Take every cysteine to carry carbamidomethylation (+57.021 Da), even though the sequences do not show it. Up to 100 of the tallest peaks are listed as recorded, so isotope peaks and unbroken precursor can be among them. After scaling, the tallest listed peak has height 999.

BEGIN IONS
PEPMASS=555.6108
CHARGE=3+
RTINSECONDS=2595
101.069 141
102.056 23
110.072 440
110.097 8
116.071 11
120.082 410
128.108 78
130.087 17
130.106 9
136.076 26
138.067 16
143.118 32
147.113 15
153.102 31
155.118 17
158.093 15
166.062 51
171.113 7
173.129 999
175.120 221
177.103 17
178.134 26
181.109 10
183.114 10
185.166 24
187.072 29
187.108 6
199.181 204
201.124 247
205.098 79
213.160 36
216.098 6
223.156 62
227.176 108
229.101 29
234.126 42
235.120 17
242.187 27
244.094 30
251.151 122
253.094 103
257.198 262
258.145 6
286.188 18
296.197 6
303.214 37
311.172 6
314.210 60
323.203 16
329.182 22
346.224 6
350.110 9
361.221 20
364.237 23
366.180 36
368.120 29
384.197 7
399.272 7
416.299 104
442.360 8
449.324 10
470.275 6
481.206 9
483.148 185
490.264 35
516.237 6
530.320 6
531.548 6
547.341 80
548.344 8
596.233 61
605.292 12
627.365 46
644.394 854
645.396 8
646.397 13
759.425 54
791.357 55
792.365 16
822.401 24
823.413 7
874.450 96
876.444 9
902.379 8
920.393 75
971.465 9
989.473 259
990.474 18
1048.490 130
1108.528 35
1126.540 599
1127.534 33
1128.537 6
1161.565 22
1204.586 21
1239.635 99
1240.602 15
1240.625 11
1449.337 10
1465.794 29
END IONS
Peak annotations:
E immonium	102.056
F immonium	120.082
y1-NH3	158.093
y1	175.120
a2	177.103
b2	205.098
y3	361.221
y4	490.264
y9-NH3++	516.237
y5	605.292
y7	791.357
y7 isotope	792.365
y8-H2O	902.379
y8	920.393
y9	1048.490
Peptide call: FGEGIIKEGEDESVR, probability 99%
Formula: C71H113N19O27
Precursor error: +3.1 ppm
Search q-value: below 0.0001
Measured neutral mass: 1663.811 Da
Order not shown by the fragments: F1-G2, E3-I6, G9-E10, S13-V14
Probably mixed in: TVLILHDDDPMLKR, 3+, precursor 555.97. Ions: b2 201.124, y2 303.214, b3 314.210, y3 416.299, y4 547.341, y5 644.394, y6 759.425, y7 874.450, y8 989.473, y9 1126.540, y12 1465.794

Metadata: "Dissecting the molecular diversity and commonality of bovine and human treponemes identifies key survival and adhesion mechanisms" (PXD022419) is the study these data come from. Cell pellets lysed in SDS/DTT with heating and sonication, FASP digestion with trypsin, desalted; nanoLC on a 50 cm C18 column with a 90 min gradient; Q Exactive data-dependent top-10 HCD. Conditions of this sample: material: cell pellet. Cleaved with trypsin. Spectrometer: Q Exactive.